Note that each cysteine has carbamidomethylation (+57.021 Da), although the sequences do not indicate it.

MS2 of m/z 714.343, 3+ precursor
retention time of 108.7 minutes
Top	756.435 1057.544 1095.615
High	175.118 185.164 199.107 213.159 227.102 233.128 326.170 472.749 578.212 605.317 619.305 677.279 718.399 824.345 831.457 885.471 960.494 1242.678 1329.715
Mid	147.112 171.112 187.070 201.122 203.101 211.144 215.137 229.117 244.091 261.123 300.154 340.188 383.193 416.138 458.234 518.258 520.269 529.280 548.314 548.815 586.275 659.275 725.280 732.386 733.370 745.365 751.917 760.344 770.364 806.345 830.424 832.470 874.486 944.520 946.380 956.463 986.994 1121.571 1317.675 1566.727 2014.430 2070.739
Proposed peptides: {"VM(+15.99)SDEVFPYPEVLTNEQK": "99%"}
Mods: oxidation on M2
Explained intensity: 30%
Cleavages seen: 10 of 17
Source protein: Very long-chain specific acyl-CoA dehydrogenase, mitochondrial (MEDL_37717, A0A8S3T6B8)
Protein positions: 77-94
Protein's organism: Mytilus edulis
Precursor neutral mass: 2140.007 Da
Residues the ladder does not order: V1-E5, P8-Y9, N15-Q17
Fragment matches:
m/z 147.112: y1
m/z 326.170: PEV internal
m/z 518.258: y4
m/z 520.269: y9-H2O²⁺
m/z 529.280: y9²⁺
m/z 578.212: b5
m/z 619.305: y5
m/z 659.275: b6-H2O
m/z 677.279: b6
m/z 732.386: y6
m/z 806.345: b7-H2O
m/z 824.345: b7
m/z 831.457: y7
m/z 960.494: y8
m/z 1057.544: y9
m/z 1317.675: y11

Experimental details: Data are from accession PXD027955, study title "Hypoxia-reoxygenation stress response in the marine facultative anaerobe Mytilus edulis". The sample comes from Mytilus edulis. Proteins were digested with trypsin. Instrument | Q Exactive.